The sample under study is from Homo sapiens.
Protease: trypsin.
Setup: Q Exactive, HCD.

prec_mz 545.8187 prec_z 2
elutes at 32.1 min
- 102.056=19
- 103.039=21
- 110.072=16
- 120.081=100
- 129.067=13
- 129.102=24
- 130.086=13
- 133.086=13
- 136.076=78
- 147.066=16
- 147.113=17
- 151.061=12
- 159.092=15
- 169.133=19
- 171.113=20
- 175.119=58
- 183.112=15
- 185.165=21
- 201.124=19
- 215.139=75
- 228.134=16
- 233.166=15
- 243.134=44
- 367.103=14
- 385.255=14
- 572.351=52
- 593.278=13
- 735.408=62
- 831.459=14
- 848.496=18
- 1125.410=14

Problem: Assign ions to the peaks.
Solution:
175.119,y1
572.351,y5
735.408,y6
848.496,y7
243.134,b2
831.459,y7-NH3
215.139,a2
102.056,imm(E)
136.076,imm(Y)

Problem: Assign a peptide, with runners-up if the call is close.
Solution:
#1 LEIYKPTAR, 0.98